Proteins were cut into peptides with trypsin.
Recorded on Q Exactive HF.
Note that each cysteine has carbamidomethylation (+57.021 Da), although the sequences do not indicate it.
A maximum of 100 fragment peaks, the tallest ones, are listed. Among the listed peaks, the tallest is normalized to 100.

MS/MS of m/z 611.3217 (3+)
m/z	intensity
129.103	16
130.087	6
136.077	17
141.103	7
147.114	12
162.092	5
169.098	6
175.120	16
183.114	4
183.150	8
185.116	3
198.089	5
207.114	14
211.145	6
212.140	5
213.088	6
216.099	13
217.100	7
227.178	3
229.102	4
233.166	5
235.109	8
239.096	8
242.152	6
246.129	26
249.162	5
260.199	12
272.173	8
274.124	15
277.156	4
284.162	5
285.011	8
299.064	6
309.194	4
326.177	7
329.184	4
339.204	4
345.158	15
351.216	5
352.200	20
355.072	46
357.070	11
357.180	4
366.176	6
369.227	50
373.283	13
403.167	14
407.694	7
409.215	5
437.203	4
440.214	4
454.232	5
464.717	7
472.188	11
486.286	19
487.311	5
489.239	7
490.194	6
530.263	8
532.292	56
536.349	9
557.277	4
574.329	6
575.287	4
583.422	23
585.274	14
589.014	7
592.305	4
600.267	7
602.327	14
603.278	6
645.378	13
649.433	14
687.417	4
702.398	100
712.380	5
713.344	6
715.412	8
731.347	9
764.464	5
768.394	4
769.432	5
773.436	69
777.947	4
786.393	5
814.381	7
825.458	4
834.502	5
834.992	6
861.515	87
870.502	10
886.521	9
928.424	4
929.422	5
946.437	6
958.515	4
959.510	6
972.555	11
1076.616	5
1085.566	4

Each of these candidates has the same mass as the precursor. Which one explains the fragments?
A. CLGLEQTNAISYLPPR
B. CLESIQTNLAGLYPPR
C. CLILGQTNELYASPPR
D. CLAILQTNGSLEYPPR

B, sequence CLESIQTNLAGLYPPR. Matched fragment ions of the b and y series: 6 for A, 13 for B, 5 for C and 7 for D.

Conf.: firm, 99%
Peak identities: 702.398 y6, 773.436 y7, 532.292 y4, 369.227 y3, 246.129 a2, 352.200 y3-17, 136.077 imm(Y), 175.120 y1, 274.124 b2, 585.274 b5-18, 403.167 b3, 645.378 y5, 216.099 int(TN), 472.188 b4-18, 886.521 y8, 731.347 b6, 272.173 y2, 814.381 b7-18, 946.437 b8, 242.152 int(IQ), 198.089 int(TN-18), 351.216 y3-18, 249.162 int(LY-28), 929.422 b8-18+i, 928.424 b8-18, 277.156 int(LY), 329.184 int(SIQ), 185.116 y3(2+)